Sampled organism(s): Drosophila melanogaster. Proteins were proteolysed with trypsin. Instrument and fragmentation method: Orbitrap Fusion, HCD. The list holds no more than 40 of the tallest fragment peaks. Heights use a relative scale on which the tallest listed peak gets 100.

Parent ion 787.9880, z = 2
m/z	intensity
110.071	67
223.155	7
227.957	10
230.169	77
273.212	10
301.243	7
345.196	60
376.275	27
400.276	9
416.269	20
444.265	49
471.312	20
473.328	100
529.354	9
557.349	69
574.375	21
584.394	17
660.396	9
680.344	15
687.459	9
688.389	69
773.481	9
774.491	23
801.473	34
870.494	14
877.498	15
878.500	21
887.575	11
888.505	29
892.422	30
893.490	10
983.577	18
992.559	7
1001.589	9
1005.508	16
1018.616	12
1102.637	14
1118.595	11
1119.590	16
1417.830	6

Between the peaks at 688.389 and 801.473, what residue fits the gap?
The peaks are 113.084 apart, matching leucine or isoleucine (L/I) with residue mass 113.084.

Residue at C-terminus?
K, lysine.

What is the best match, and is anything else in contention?
[TMT6plex]-DVLMISLTPK[TMT6plex]
Confidence in the match: 90%

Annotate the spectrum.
[(230.169, "whole tag"), (345.196, "b1"), (376.275, "y1"), (416.269, "a2"), (444.265, "b2"), (473.328, "y2"), (529.354, "a3"), (557.349, "b3"), (574.375, "y3"), (660.396, "a4"), (687.459, "y4"), (688.389, "b4"), (773.481, "a5"), (774.491, "y5"), (801.473, "b5"), (870.494, "b6-H2O"), (887.575, "y6"), (888.505, "b6"), (983.577, "b7-H2O"), (1001.589, "b7"), (1018.616, "y7"), (1102.637, "b8")]

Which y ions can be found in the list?
y1, y2, y3, y4, y5, y6 and y7.

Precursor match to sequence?
Calculated m/z: 787.9832; error: +6.1 ppm.

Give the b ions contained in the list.
b1, b2, b3, b4, b5, b6, b7 and b8.